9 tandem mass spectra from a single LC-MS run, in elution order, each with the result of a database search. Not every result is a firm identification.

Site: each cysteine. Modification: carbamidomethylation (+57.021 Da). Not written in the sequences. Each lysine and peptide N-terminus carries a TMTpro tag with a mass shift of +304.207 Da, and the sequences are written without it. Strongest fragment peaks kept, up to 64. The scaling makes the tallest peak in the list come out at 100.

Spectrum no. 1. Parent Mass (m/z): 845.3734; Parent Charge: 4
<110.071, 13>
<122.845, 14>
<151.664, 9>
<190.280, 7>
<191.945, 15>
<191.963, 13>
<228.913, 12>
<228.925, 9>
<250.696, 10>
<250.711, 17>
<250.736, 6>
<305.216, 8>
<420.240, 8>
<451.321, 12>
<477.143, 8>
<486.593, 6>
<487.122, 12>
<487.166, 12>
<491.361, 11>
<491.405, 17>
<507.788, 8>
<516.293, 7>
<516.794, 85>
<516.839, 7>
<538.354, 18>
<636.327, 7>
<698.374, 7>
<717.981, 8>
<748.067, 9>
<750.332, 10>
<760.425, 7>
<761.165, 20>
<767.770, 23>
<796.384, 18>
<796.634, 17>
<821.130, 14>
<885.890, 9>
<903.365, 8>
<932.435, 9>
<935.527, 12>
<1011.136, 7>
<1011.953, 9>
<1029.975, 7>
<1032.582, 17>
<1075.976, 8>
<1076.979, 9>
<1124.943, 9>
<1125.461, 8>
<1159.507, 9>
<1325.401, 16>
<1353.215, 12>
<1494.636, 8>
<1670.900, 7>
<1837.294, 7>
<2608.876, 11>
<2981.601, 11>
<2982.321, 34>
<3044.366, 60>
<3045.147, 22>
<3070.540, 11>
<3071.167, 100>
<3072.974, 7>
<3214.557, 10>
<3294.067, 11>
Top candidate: DTDSTGS[Phospho]PDRDGMPS[Phospho]PHEPPYHSK (35%) or DTDS[Phospho]TGSPDRDGMPS[Phospho]PHEPPYHSK (20%) or DTDS[Phospho]TGS[Phospho]PDRDGMPSPHEPPYHSK (15%) or DTDST[Phospho]GSPDRDGMPS[Phospho]PHEPPYHSK (10%)
These differ only in where the modification sits.
Interpreted peaks (top candidate): 516.79 -> y6++, 538.35 -> y2, 1032.58 -> y6, 110.07 -> Imm-H, 451.32 -> y1, 935.53 -> y5, 305.22 -> tag ion, 507.79 -> y6-H2O++, 420.24 -> b1, 698.37 -> y9++

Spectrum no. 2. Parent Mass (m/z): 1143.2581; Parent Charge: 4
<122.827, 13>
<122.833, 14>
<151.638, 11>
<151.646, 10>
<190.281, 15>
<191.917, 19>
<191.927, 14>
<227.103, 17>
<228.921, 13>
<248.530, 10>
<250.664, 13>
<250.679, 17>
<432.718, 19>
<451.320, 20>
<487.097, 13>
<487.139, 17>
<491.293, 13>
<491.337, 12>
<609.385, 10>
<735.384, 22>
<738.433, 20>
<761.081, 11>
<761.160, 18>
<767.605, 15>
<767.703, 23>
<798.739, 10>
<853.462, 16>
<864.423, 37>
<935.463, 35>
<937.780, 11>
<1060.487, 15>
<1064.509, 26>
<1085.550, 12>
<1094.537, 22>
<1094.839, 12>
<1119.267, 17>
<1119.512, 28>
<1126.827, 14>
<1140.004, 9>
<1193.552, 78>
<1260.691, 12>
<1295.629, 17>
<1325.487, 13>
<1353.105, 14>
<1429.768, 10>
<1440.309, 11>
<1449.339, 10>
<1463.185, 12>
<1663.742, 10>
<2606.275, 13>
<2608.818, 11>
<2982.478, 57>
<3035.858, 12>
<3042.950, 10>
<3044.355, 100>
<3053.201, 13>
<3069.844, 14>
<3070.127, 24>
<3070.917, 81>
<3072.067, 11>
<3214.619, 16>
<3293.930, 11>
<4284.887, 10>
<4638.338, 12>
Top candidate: AETEEAEEPEEDGEDNASGSASKHS[Phospho]PTEDDESAK (65%) or AETEEAEEPEEDGEDNAS[Phospho]GSASKHSPTEDDESAK (10%) or AETEEAEEPEEDGEDNASGSAS[Phospho]KHSPTEDDESAK (10%) or AETEEAEEPEEDGEDNASGS[Phospho]ASKHSPTEDDESAK (5%)
These differ only in where the modification sits.
Interpreted peaks (top candidate): 1193.55 -> b8, 864.42 -> b5, 935.46 -> b6, 1064.51 -> b7, 735.38 -> b4, 451.32 -> y1, 738.43 -> y4, 1295.63 -> y9, 853.46 -> y5, 609.39 -> y3

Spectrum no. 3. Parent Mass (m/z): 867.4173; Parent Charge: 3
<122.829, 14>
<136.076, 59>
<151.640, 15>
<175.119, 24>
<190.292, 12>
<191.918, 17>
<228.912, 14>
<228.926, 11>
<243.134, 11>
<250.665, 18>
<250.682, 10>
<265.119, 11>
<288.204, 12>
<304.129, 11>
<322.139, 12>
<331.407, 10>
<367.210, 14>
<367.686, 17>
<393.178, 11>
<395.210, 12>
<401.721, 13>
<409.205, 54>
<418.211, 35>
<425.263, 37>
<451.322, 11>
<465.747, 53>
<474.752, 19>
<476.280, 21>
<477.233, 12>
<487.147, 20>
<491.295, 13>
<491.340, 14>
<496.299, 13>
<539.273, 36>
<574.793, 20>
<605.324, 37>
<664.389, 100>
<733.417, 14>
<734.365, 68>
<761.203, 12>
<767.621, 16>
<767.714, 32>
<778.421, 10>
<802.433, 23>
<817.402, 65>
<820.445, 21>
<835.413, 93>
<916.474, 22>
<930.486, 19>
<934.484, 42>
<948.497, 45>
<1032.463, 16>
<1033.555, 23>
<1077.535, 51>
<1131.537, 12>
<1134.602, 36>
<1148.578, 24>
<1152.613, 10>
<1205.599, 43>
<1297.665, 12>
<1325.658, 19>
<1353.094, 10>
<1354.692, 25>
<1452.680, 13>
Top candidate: GNEETLEAGYTVNSS[Phospho]PAAHIR (98%)
PTMs: phosphorylation on S15
Chemical formula: C101[13C]7H172N29[15N]2O41P
Interpreted peaks: 664.39 -> y6, 835.41 -> b5, 734.37 -> b4, 817.40 -> b5-H2O, 136.08 -> Imm-Y, 1077.54 -> b7, 948.50 -> b6, 1205.60 -> b9, 934.48 -> y9-H3PO4, 605.32 -> b3, 425.26 -> y3, 1134.60 -> y11-H3PO4, 1354.69 -> y13-H3PO4, 175.12 -> y1, 1148.58 -> b8, 1033.56 -> y10-H3PO4, 476.28 -> b2, 820.45 -> y8-H3PO4, 930.49 -> b6-H2O, 1032.46 -> y9, 733.42 -> y7-H3PO4, 367.21 -> y7-H3PO4++, 496.30 -> y4, 288.20 -> y2, 1297.67 -> y12-H3PO4, 1131.54 -> y10, 322.14 -> int. GYT, 243.13 -> int. LE, 304.13 -> int. GYT-H2O, 265.12 -> int. YT, 393.18 -> int. AGYT

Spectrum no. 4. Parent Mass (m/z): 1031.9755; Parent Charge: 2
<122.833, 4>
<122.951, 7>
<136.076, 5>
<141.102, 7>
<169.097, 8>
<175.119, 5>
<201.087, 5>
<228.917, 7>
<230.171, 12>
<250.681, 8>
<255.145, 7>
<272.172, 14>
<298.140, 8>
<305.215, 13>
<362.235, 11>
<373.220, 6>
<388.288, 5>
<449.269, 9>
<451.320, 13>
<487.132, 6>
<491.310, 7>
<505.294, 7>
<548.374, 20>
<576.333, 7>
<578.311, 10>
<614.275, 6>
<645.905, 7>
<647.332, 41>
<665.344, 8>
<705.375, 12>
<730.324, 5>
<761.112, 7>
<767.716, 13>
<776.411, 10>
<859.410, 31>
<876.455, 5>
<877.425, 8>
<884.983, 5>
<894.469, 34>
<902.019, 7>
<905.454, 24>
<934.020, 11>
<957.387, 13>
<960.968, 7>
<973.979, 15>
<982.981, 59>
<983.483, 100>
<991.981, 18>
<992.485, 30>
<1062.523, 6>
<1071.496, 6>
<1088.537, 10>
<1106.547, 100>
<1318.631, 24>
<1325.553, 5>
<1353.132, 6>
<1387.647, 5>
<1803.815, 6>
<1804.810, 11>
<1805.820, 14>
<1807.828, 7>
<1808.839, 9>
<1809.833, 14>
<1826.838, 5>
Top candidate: GSES[Phospho]PDPDSSYALTPR (99%)
PTMs: phosphorylation on S4
Chemical formula: C78[13C]7H133N20[15N]2O35P
Interpreted peaks: 1106.55 -> y10, 983.48 -> precursor-H3PO4++ 13C, 982.98 -> precursor-H3PO4++, 647.33 -> b4-H3PO4, 894.47 -> y8, 859.41 -> b6-H3PO4, 1318.63 -> y12, 272.17 -> y2, 305.22 -> tag ion, 957.39 -> b6, 362.24 -> b1, 578.31 -> b3, 1088.54 -> y10-H2O, 449.27 -> b2, 255.15 -> y2-NH3, 373.22 -> y3, 1071.50 -> b8-H3PO4, 136.08 -> Imm-Y, 1387.65 -> y13-H3PO4, 175.12 -> y1, 876.46 -> y8-H2O

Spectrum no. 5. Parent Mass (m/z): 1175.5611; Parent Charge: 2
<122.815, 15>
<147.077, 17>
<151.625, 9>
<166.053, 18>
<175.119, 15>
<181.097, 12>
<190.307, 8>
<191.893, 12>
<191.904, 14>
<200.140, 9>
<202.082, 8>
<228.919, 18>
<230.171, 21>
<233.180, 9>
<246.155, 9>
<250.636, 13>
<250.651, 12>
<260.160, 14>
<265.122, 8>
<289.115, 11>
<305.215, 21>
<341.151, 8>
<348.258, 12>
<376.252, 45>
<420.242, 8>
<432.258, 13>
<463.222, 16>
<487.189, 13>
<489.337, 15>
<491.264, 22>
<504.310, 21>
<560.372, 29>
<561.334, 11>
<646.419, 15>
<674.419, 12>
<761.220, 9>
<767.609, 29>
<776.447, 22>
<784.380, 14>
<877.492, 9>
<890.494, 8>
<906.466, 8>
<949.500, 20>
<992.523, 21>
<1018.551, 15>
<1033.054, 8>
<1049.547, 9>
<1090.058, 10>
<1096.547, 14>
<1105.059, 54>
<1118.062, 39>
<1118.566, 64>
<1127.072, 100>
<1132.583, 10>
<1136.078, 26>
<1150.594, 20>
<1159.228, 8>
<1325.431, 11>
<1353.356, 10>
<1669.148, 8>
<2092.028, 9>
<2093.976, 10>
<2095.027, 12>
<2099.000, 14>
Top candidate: AQGLSEQTS[Phospho]DTSSLESVAR (75%) or AQGLSEQT[Phospho]SDTSSLESVAR (25%)
These differ only in where the modification sits.
Interpreted peaks (top candidate): 376.25 -> b1, 305.22 -> tag ion, 504.31 -> b2, 949.50 -> y9, 175.12 -> y1, 1018.55 -> b7, 646.42 -> a4, 432.26 -> y4, 674.42 -> b4, 348.26 -> a1, 561.33 -> b3, 246.16 -> y2, 890.49 -> b6

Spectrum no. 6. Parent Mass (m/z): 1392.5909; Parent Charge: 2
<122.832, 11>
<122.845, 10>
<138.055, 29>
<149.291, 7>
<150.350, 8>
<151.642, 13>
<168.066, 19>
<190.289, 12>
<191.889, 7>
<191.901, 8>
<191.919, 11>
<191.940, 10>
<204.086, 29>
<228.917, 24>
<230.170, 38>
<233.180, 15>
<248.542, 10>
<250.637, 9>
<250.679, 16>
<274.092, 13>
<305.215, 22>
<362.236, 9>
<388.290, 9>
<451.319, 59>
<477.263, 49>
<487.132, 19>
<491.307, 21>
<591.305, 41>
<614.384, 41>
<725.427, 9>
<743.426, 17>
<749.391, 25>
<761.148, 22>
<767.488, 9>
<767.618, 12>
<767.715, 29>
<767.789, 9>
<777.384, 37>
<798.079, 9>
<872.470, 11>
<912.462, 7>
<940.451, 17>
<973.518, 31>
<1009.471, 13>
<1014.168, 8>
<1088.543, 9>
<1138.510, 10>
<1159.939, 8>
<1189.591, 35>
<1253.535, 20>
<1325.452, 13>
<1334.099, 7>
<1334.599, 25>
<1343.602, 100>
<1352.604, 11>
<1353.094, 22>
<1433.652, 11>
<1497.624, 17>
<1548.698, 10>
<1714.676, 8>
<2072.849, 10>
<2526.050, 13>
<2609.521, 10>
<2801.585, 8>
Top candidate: GDNWYS[Phospho]EDEDTDTEEYK (99%)
PTMs: phosphorylation on S6
Chemical formula: C104[13C]14H169N22[15N]4O49P
Interpreted peaks: 1343.60 -> precursor-H3PO4++, 451.32 -> y1, 477.26 -> b2, 614.38 -> y2, 591.31 -> b3, 777.38 -> b4, 1189.59 -> y7, 973.52 -> y5, 749.39 -> a4, 305.22 -> tag ion, 1253.54 -> b8-H3PO4, 743.43 -> y3, 1497.62 -> b10-H3PO4, 940.45 -> b5, 1009.47 -> b6-H3PO4, 1433.65 -> y9, 872.47 -> y4, 1138.51 -> b7-H3PO4, 1548.70 -> y10, 1088.54 -> y6, 362.24 -> b1

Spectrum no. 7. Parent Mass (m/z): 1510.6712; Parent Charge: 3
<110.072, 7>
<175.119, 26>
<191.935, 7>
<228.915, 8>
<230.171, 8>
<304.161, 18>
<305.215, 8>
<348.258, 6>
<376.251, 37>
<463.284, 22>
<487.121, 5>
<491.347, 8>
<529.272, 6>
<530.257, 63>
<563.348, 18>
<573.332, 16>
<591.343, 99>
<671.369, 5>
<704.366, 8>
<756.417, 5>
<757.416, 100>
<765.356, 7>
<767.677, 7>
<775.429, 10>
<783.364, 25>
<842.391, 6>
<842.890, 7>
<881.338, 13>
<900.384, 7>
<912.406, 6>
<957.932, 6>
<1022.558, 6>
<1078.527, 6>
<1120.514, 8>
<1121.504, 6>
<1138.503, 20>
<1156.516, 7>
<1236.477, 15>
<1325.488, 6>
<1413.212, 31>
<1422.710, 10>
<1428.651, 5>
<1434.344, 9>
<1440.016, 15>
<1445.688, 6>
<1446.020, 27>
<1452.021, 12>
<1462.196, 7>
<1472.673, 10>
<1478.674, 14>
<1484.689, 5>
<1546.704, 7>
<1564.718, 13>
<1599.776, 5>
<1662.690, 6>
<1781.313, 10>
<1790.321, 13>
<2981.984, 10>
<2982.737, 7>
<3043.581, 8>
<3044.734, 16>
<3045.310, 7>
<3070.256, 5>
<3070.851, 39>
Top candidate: ASQPS[Phospho]PPAQEAGYSTLAQSYT[Phospho]PDHPSELPEEPSSPQER (20%) or ASQPS[Phospho]PPAQEAGYSTLAQS[Phospho]YTPDHPSELPEEPSSPQER (15%) or ASQPS[Phospho]PPAQEAGYS[Phospho]TLAQSYTPDHPSELPEEPSSPQER (10%) or ASQPS[Phospho]PPAQEAGYST[Phospho]LAQSYTPDHPSELPEEPSSPQER (5%)
These differ only in where the modification sits.
Interpreted peaks (top candidate): 757.42 -> b5-H3PO4, 591.34 -> b3, 376.25 -> b1, 175.12 -> y1, 783.36 -> y7-NH3, 463.28 -> b2, 1138.50 -> y10-NH3, 563.35 -> a3, 304.16 -> y2, 573.33 -> b3-H2O, 1564.72 -> y14-NH3, 305.22 -> tag ion, 110.07 -> Imm-H, 348.26 -> a1, 529.27 -> y4, 912.41 -> y8-NH3, 1022.56 -> b8-H3PO4, 671.37 -> b4-NH3, 1484.69 -> y13

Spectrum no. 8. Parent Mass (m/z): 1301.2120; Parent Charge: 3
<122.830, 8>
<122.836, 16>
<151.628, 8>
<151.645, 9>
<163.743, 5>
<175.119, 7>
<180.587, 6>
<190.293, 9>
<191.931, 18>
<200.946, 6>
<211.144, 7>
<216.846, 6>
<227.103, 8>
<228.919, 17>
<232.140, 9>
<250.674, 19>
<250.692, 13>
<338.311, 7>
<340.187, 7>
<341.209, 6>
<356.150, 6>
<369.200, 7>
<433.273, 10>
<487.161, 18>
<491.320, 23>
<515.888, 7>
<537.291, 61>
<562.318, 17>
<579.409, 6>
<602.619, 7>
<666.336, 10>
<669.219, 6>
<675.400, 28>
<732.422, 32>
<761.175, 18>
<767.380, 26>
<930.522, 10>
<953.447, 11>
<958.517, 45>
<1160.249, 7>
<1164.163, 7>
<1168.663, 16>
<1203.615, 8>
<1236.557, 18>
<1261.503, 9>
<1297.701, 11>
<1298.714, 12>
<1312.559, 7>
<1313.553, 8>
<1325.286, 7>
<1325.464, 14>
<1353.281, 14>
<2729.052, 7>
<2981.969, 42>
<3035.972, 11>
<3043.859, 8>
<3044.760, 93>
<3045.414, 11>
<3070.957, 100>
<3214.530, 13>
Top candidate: GAELGPEPLELS[Phospho]DS[Phospho]GDDAGWEDEDADTEPAHGR (90%)
PTMs: phosphorylation on S12 and phosphorylation on S14
Chemical formula: C150[13C]7H236N40[15N]2O70P2
Interpreted peaks: 537.29 -> y5, 958.52 -> b7, 732.42 -> b5, 675.40 -> b4, 767.38 -> y7, 562.32 -> b3, 1168.66 -> b9, 1298.71 -> b10 13C, 953.45 -> y9, 1297.70 -> b10, 666.34 -> y6, 433.27 -> b2, 930.52 -> a7, 232.14 -> y2, 1313.55 -> y12 13C, 369.20 -> y3, 340.19 -> int. EPL, 1312.56 -> y12, 175.12 -> y1

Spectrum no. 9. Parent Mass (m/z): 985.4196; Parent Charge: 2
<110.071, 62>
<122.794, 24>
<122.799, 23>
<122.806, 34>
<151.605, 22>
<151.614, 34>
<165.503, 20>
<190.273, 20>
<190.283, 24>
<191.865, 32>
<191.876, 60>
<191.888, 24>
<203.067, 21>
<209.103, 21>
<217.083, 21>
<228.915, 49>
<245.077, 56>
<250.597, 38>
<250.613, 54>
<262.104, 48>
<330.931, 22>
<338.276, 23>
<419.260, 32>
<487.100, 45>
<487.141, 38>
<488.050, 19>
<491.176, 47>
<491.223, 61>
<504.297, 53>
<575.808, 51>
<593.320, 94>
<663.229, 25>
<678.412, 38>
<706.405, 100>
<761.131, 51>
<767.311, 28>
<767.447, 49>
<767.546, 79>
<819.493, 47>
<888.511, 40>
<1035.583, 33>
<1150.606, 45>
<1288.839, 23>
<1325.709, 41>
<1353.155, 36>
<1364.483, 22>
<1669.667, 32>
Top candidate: NSSLLS[Phospho]FDSEDENE (99%)
PTMs: phosphorylation on S6
Chemical formula: C72[13C]7H122N17[15N]2O37P
Interpreted peaks: 706.41 -> b4, 593.32 -> b3, 245.08 -> y2-NH3, 262.10 -> y2, 819.49 -> b5, 1150.61 -> b8-H3PO4, 888.51 -> b6-H3PO4, 678.41 -> a4, 1035.58 -> b7-H3PO4, 419.26 -> b1

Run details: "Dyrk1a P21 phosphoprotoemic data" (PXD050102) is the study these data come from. The origin of the sample is Mus musculus. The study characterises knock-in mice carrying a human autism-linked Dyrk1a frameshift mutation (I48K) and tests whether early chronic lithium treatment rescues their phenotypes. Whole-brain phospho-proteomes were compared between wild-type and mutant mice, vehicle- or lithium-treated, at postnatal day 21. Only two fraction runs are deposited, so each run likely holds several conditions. The peptides come from proteins digested with trypsin. Instrument = Orbitrap Fusion; fragmentation = HCD.